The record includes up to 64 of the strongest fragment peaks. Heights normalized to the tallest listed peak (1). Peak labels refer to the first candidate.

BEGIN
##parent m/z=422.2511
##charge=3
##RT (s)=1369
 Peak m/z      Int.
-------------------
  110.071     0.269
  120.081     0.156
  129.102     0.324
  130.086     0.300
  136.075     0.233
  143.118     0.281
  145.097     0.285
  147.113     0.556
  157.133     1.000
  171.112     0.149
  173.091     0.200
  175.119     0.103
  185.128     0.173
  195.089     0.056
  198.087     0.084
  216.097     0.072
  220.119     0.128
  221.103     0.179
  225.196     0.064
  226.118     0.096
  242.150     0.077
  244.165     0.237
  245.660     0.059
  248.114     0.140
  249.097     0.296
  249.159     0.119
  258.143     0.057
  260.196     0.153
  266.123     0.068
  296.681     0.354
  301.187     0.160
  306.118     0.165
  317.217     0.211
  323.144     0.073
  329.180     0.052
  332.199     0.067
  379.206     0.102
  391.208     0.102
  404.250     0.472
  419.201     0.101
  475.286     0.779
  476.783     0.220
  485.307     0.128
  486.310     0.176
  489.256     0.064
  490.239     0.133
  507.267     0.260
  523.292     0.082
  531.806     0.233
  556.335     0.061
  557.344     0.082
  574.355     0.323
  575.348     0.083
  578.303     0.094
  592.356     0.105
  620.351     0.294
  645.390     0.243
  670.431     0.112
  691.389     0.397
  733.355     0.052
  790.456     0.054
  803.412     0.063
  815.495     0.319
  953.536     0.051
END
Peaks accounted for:
imm. H: 110.071
y1-18: 129.102
y1-17: 130.086
GL-28 internal: 143.118
y1: 147.113
a2: 157.133
GL internal: 171.112
b2: 185.128
HG internal: 195.089
ASG-18 internal: 198.087
ASG internal: 216.097
IQ internal: 242.150
VAS internal: 258.143
y2: 260.196
QH internal: 266.123
y3: 317.217
QHG internal: 323.144
AVAS internal: 329.180
IQH internal: 379.206
y4: 404.250
y5: 475.286
y10^2+: 476.783
b5-18: 489.256
b5-17: 490.239
b5: 507.267
y11-18^2+: 531.806
y6: 574.355
a6: 592.356
b6: 620.351
y7: 645.390
b7: 691.389
b8: 790.456
y9: 815.495
Best candidate: AIQHGLAVASGIK
Conf.: near certain
Modified residues: none
Theoretical neutral mass: 1263.7299 Da
Intensity explained: 65%
Bonds covered: 11 of 12
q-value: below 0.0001
Measured neutral mass: 1263.731 Da

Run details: Cleaved with trypsin. The peptide ions were fragmented by HCD; the mass spectrometer was Q Exactive.